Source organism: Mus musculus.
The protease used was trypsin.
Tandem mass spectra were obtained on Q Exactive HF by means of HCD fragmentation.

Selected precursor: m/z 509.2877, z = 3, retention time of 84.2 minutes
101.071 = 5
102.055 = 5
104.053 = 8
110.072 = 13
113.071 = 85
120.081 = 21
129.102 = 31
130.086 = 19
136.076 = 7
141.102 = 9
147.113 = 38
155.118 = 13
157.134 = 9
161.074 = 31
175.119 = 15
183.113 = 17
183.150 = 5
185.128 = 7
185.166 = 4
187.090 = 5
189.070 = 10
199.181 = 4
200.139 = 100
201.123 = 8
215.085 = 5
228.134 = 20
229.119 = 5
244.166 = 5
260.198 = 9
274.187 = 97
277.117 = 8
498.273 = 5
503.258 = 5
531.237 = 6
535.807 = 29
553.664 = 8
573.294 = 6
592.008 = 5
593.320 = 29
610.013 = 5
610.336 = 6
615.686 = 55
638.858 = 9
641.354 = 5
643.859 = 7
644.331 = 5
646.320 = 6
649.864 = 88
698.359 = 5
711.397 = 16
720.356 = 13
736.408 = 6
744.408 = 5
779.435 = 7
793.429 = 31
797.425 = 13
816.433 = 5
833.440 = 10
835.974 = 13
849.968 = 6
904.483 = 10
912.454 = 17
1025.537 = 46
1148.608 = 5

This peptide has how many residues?
13 residues.

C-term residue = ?
R = arginine.

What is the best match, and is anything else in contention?
NILDVARQLNDVR - 99%

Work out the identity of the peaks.
200.139 -> a2, 274.187 -> y2, 649.864 -> y11^2+, 593.320 -> y10^2+, 535.807 -> y9^2+, 228.134 -> b2, 175.119 -> y1, 641.354 -> y11-NH3^2+, 503.258 -> y4, 101.071 -> imm. Q, 744.408 -> y6

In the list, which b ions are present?
b2.